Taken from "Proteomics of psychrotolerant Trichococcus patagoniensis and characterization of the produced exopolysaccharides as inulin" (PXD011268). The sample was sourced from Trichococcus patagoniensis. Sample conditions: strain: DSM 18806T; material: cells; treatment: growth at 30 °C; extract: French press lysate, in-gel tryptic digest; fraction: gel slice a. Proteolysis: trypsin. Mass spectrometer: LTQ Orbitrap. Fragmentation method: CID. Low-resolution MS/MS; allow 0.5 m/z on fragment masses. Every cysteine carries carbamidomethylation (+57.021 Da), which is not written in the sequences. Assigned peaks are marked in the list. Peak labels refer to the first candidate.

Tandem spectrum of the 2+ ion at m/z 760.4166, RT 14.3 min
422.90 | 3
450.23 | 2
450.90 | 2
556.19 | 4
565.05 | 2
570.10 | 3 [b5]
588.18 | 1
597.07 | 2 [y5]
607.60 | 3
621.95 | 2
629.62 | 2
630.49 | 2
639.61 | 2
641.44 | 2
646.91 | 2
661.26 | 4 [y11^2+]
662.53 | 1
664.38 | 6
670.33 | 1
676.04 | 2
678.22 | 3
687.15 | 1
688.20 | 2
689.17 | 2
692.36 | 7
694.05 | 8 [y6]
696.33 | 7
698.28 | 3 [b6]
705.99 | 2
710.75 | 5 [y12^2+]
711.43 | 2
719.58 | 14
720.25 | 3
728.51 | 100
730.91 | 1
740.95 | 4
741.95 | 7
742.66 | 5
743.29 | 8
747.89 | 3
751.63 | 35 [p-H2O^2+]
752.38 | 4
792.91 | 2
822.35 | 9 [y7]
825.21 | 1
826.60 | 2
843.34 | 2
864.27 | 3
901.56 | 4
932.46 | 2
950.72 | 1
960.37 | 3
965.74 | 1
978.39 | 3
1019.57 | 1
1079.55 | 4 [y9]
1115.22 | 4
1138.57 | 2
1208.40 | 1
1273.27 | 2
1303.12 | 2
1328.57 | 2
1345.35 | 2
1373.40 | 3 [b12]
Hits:
  VVLEEKKPM(+15.99)MTAK (prob. 85%)
  VVLEEKKPMM(+15.99)TAK (prob. 10%)
Localization is not certain.
Modified residues: oxidation on M9
Elemental formula: C66H118N16O20S2
Precursor mass error: +2.4 ppm
Explained intensity: 23%
Measured neutral mass: 1518.819 Da